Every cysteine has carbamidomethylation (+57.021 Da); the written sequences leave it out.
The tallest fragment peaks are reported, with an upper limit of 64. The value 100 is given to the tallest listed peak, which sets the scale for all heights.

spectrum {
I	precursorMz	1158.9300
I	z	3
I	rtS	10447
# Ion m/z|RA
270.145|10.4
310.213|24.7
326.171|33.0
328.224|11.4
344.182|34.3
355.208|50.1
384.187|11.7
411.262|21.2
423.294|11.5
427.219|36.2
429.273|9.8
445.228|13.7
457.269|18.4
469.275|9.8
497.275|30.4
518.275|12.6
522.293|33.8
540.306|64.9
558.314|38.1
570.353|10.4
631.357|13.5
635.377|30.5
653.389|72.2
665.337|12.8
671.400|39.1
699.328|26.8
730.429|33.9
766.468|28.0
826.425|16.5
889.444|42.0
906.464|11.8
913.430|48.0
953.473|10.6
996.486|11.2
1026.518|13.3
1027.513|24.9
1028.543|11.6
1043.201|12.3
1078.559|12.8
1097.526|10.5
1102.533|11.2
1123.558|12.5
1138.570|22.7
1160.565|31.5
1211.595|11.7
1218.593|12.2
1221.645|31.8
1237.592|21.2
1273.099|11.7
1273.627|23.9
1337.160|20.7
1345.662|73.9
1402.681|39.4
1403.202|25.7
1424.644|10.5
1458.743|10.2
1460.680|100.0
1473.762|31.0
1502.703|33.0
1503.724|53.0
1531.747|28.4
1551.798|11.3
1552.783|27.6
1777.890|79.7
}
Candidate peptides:
1. TLETLLLPTANISDVDPAHAQHYQDVLYHAK picked at isotope +1 85%
2. TLETLLLPTAN[Deamidated]ISDVDPAHAQHYQDVLYHAK 5%
Either deamidation, or the instrument picked a heavier isotope.
Theoretical neutral mass: 3472.7627 Da
Matched intensity: 52%
Bond coverage: 13 of 30
Protein match: Ras GTPase-activating-like protein IQGAP2 (IQGAP2, Q13576)
Residues: 472-502
Protein's organism: Homo sapiens
Precursor neutral mass: 3473.768 Da (M+1 peak)
Residues the ladder does not order: T1-E3, P8-I12, S13-D14, V15-D16, P17-Q21, H22-D25, H29-K31
Labelled peaks under the best match:
ion	m/z
PTA internal	270.145
TLL-H2O internal	310.213
b3-H2O	326.171
TLL internal	328.224
b3	344.182
y3	355.208
PTAN internal	384.187
b4-H2O	427.219
b4	445.228
LETL internal	457.269
PTANI internal	497.275
y4	518.275
b5-H2O	540.306
b5	558.314
y5	631.357
b6-H2O	653.389
b6	671.400
y6	730.429
b7-H2O	766.468
y15++	889.444
y17++	996.486
b20-NH3++	1028.543
y19++	1097.526
y22-H2O++	1237.592
y10	1273.627
y24-NH3++	1337.160
y24++	1345.662
y26++	1458.743
b28-NH3++	1551.798
y15	1777.890

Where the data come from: Organism of origin: Homo sapiens. The sample: material: colon mucosa biopsy (sigmoid); clinical group: healthy control; method: nanoLC C18, Q Exactive Plus, positive DDA, label-free. The proteins had been digested by trypsin. The spectra were recorded with HCD fragmentation.